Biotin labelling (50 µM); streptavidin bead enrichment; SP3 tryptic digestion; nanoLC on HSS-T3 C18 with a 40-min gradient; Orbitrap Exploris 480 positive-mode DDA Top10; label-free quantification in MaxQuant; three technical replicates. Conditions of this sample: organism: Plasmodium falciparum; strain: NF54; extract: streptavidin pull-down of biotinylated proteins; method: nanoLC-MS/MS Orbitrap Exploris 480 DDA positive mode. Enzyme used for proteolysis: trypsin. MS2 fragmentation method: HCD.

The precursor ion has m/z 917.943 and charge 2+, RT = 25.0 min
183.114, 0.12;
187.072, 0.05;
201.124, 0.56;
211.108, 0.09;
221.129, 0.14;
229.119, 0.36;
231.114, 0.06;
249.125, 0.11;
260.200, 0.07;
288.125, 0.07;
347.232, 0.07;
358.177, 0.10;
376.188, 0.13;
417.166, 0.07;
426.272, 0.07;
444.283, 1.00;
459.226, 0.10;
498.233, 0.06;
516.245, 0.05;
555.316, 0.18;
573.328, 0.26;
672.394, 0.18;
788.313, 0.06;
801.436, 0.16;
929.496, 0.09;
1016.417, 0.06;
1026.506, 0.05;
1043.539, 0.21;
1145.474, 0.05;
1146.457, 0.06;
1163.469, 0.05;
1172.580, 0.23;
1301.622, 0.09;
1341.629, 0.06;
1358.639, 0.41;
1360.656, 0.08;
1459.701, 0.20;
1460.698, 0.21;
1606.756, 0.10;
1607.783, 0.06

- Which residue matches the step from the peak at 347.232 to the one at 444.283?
  For a gap of 97.051, the match is proline (P), with residue mass 97.053.

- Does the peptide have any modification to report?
  None.

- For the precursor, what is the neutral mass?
  Taking the proton mass 1.00728 off the m/z and then multiplying by 2 gives 1833.871 Da.

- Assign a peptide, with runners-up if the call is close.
  EVFTGEENQEVEPSIK
ID confidence: 0.99

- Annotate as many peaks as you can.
  187.072 internal GE, 201.124 a2, 211.108 b2-H2O, 221.129 internal FT-CO, 229.119 b2, 231.114 internal FT-H2O, 249.125 internal FT, 260.200 y2, 347.232 y3, 358.177 b3-H2O, 376.188 b3, 426.272 y4-H2O, 444.283 y4, 459.226 b4-H2O, 516.245 b5-H2O, 555.316 y5-H2O, 573.328 y5, 672.394 y6, 801.436 y7, 929.496 y8, 1026.506 y9-NH3, 1043.539 y9, 1145.474 b10-H2O, 1146.457 b10-NH3, 1172.580 y10, 1301.622 y11, 1341.629 y12-NH3, 1358.639 y12, 1459.701 y13, 1460.698 y13 M+1, 1606.756 y14

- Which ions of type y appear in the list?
  y2, y3, y4, y5, y6, y7, y8, y9, y10, y11, y12, y13 and y14.

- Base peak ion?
  m/z 444.283: y4, the last 4 residues (PSIK), charge 1+.

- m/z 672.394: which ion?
  m/z 672.394 is identified as y6, representing the last 6 residues (VEPSIK), charge 1+.

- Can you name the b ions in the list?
  b2 and b3.